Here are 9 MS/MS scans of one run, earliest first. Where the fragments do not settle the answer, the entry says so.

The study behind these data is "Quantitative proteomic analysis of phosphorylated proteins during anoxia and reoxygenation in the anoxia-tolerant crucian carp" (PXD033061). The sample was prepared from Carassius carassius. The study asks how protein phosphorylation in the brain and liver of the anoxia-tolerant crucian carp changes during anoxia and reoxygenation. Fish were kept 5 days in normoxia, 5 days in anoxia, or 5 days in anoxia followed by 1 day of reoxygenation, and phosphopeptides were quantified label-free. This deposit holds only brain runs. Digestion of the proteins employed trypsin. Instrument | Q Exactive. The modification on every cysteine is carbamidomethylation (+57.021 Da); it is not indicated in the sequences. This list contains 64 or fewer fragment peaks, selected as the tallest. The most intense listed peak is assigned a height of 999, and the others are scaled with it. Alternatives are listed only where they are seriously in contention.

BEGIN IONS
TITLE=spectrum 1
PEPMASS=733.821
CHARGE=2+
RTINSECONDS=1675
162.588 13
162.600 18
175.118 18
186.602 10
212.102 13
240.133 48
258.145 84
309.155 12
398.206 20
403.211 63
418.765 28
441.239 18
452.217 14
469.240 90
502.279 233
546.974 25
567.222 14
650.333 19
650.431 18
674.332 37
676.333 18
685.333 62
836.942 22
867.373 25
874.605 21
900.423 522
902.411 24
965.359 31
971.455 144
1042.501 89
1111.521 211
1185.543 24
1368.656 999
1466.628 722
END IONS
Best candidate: KES[Phospho]AAPEGDVPMR
Confidence in the match: 99%
Not ruled out: none found
PTMs: phosphorylation on S3
Chemical formula: C57H96N17O24PS
Protein match: Dihydropyrimidinase-related protein 5 (dpysl5b, A0A6P6NTF4)
Matched peaks:
175.118: y1+
240.133: b2-H2O+
258.145: b2+
398.206: b4-H3PO4+
403.211: y3+
469.240: b5-H3PO4+
502.279: y4+
567.222: b5+
674.332: y6+
867.373: b9-H3PO4+
900.423: y8+
965.359: b9+
971.455: y9+
1042.501: y10+
1111.521: y11-H3PO4+
1466.628: parent+

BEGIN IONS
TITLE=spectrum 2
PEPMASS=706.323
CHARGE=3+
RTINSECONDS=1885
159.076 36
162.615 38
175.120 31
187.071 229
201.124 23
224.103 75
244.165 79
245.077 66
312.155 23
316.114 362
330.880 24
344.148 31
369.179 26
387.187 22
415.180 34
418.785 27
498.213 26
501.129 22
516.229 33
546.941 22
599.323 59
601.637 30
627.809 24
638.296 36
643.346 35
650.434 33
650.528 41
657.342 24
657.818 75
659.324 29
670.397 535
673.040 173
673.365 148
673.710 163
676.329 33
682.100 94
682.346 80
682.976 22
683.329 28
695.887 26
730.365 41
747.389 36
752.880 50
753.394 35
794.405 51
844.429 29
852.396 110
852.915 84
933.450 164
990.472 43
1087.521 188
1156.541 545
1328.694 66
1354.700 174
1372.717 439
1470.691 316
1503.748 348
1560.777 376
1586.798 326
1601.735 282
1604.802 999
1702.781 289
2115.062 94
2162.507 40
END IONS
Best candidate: ADEVTMSESSKTT[Phospho]PRLER
Confidence in the match: 75%
Not ruled out: ADEVTMSES[Phospho]SKTTPRLER [10%]; ADEVTMSESS[Phospho]KTTPRLER [5%]; ADEVTMSESSKT[Phospho]TPRLER [5%]
The site of the modification is ambiguous.
Protein match: Paralemmin-1 (LOC113110671, A0A6P6QBK8)
Matched peaks for the first candidate:
159.076: a2+
175.120: y1+
187.071: b2+
201.124: VT internal
245.077: DE internal
316.114: b3+
387.187: a4+
415.180: b4+
498.213: b5-H2O+
516.229: b5+
627.809: y10++
643.346: y11-H3PO4++
670.397: y5+
683.329: y11-H2O++
1372.717: y12-H3PO4+
1470.691: y12+
1503.748: y13-H3PO4+
1601.735: y13+
1604.802: y14-H3PO4+
1702.781: y14+

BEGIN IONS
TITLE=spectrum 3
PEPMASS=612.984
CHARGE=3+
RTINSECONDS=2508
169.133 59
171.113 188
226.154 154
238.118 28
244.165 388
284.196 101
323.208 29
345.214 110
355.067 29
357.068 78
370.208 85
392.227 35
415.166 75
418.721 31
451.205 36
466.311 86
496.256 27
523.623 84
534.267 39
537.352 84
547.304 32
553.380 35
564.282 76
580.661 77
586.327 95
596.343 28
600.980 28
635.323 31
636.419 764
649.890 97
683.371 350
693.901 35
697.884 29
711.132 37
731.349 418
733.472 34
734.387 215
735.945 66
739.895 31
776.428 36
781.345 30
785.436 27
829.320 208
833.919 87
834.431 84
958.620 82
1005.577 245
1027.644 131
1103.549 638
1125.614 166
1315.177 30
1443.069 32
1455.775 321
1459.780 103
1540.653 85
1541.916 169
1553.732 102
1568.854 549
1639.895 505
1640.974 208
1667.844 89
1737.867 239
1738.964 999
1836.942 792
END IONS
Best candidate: VAIIRT[Phospho]PPKS[Phospho]PATTPK
Confidence in the match: 65%
Not ruled out: VAIIRT[Phospho]PPKSPAT[Phospho]TPK [30%]
The site of the modification is ambiguous.
Matched peaks for the first candidate:
171.113: b2+
226.154: y2-H2O+
244.165: y2+
284.196: b3+
323.208: PPK internal
345.214: y3+
451.205: IRT[Phospho] internal
553.380: b5+
596.343: y6-H2O+
636.419: b6-H3PO4+
683.371: y7-H3PO4+
697.884: b13-H3PO4++
733.472: b7-H3PO4+
781.345: y7+
833.919: y14++
958.620: b9-H3PO4+
1005.577: y10-H3PO4+
1103.549: y10+
1125.614: b10-H3PO4+
1455.775: y13-H3PO4+
1568.854: y14-H3PO4+
1639.895: y15-H3PO4+
1737.867: y15+
1836.942: parent+

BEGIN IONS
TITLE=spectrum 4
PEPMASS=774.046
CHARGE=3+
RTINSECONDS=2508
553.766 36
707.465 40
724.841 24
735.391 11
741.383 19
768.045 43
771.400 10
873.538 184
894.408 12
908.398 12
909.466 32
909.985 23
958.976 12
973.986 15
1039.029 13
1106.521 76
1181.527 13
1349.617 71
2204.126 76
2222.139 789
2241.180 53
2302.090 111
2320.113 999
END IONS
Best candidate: IARPIRPS[Phospho]PASSVESATDEEK
Confidence in the match: 90%
Not ruled out: none found
PTMs: phosphorylation on S8
Chemical formula: C94H159N28O38P
Matched peaks:
707.465: b6+
741.383: parent-H3PO4+++
768.045: parent-H2O+++
771.400: b14++
873.538: b8-H3PO4+
908.398: y8+
1181.527: y11+
1349.617: y13+

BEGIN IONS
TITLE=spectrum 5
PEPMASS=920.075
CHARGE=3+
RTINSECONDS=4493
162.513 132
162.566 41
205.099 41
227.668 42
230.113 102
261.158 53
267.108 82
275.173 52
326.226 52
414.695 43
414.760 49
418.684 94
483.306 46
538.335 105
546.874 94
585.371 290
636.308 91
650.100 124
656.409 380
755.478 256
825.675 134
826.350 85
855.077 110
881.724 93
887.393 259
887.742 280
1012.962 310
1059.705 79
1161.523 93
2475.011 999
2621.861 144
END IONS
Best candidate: KLS[Phospho]VQPS[Phospho]DEDEEEEEVVAPVKGGK
Confidence in the match: 90%
Not ruled out: none found
PTMs: phosphorylation on S3 and phosphorylation on S7
Chemical formula: C110H182N28O50P2
Protein match: ATP-binding cassette sub-family F member 1 (ABCF1, A0A3G2BZ78)
Matched peaks:
205.099: b3++
261.158: y3+
538.335: b5-H3PO4+
585.371: y6+
636.308: b5+
656.409: y7+
755.478: y8+
1012.962: y19-H3PO4++

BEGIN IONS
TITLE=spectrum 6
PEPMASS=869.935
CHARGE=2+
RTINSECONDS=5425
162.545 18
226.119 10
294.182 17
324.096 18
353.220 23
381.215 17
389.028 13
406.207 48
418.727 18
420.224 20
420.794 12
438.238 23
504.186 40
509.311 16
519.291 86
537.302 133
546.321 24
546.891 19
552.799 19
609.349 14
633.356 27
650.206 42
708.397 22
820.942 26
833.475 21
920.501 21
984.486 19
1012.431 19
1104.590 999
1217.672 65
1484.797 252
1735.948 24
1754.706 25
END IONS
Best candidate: VGS[Phospho]PTLPSSSLSTGLQK
Confidence in the match: 99%
Not ruled out: none found
PTMs: phosphorylation on S3
Chemical formula: C71H124N19O29P
Matched peaks:
226.119: b3-H3PO4+
324.096: b3+
504.186: b5-H2O+
537.302: b6-H3PO4+
546.321: y5+
552.799: y11++
609.349: y12++
633.356: y6+
708.397: y14++
820.942: parent-H3PO4++
833.475: y8+
920.501: y9+
1104.590: y11+
1217.672: y12+
1484.797: y15-H3PO4+

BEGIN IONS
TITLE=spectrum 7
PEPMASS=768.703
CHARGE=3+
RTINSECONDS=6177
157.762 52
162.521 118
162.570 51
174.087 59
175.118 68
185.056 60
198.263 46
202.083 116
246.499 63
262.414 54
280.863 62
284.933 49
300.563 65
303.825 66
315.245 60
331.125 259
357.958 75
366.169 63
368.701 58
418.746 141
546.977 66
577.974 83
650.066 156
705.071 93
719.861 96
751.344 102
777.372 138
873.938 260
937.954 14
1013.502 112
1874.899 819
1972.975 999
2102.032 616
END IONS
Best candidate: NSEVQDLQEEVQKGSEELSR
Confidence in the match: 90%
Not ruled out: none found
PTMs: none
Chemical formula: C93H154N28O40
Matched peaks:
174.087: a2+
175.118: y1+
185.056: b2-NH3+
202.083: b2+
331.125: b3+
777.372: y7+
873.938: y15++
937.954: y16++
1874.899: y16+

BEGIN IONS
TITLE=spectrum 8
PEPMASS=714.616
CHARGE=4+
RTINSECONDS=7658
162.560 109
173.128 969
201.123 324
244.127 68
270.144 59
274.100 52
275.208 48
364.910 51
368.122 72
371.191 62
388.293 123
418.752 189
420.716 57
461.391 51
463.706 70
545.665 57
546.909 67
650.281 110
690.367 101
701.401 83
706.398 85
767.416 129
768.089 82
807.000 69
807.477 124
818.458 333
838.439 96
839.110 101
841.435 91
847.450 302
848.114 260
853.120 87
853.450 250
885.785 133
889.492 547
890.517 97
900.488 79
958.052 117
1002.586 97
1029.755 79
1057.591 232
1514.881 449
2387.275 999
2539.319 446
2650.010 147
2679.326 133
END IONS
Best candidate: SLS[Phospho]TSGESLYHVLGVDKLATVDDIKK
Confidence in the match: 80%
Not ruled out: SLSTS[Phospho]GESLYHVLGVDKLATVDDIKK [10%]; SLST[Phospho]SGESLYHVLGVDKLATVDDIKK [5%]
The site of the modification is ambiguous.
Matched peaks for the first candidate:
173.128: a2+
201.123: b2+
244.127: DK internal
270.144: b3-H3PO4+
275.208: y2+
368.122: b3+
371.191: b4-H3PO4+
388.293: y3+
701.401: y13++
767.416: y21+++
807.477: y15++
818.458: y7+
885.785: y24+++
889.492: y8+
1002.586: y9+
1057.591: y19++
1514.881: y14+
2387.275: y22+

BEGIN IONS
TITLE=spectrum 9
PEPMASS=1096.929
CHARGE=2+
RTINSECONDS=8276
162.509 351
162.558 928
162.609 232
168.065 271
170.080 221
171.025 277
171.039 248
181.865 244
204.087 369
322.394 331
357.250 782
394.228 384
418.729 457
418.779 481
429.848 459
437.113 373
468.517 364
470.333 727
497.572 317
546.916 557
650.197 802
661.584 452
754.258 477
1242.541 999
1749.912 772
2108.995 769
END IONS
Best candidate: GGDFDDFVNDDS[Phospho]DEDLPIK
Confidence in the match: 60%
Not ruled out: none of these [40%]
Matched peaks:
357.250: y3+
470.333: y4+
754.258: b7+
1242.541: y11-H3PO4+